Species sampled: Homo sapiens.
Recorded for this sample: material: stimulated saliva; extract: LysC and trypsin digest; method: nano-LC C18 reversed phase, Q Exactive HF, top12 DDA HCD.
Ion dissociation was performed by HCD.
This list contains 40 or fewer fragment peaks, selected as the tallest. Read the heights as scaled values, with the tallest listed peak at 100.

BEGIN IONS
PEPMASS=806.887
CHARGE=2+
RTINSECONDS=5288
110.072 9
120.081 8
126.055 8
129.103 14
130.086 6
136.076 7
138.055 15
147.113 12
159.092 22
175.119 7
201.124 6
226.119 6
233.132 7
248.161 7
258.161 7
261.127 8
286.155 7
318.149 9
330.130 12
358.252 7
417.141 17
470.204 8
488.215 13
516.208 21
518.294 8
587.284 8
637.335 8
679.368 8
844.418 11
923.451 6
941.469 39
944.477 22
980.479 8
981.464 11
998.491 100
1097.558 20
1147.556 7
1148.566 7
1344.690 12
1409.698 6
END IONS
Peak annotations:
ion	m/z
y1	147.113
y2	248.161
y5	518.294
y8	844.418
y9	941.469
y10	998.491
y11	1097.558
b3	330.130
b4	516.208
y1-18	129.103
y1-17	130.086
y9-18	923.451
y10-18	980.479
y10-17	981.464
a4	488.215
VT internal	201.124
WV-28 internal	258.161
WV internal	286.155
N(+0.98)DW internal	417.141
imm W	159.092
Suggested sequence: VN(+0.98)DWVGPPNDNGVTK
ID confidence: very high
Share of listed intensity explained: 67%
Bonds covered: 8 of 14
Neutral mass: 1611.759 Da
Stretches of unproven order: V1-D3, P8-D10, N11-V13